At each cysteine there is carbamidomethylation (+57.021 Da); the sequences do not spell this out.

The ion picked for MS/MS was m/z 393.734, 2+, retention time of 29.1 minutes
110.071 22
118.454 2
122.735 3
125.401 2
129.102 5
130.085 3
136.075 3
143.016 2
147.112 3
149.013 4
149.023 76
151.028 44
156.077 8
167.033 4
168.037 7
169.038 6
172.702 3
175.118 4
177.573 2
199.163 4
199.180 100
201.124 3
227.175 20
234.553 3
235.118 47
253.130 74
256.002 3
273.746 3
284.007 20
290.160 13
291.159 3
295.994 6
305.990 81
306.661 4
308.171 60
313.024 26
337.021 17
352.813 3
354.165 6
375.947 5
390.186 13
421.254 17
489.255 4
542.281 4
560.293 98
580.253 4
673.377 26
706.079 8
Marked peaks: 156.077 is y1 +H | 253.130 is y2 +P | 390.186 is y3 +H | 489.255 is y4 +V | 560.293 is y5 +A | 673.377 is y6 +I | 227.175 is b2 +II | 235.118 is y2-H2O | 199.180 is a2 | 308.171 is int(AVH) | 421.254 is int(IAVH) | 110.071 is immonium H
Candidate: IIAVHPH (very strong, 98%)
Molecular formula: C37H59N11O8
Calculated mass: 785.4548 Da
Matched intensity: 56%
Observed mass: 785.453 Da
Order not fixed by the main ion series: none

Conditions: Taxon: Homo sapiens. Which fragmentation method? HCD.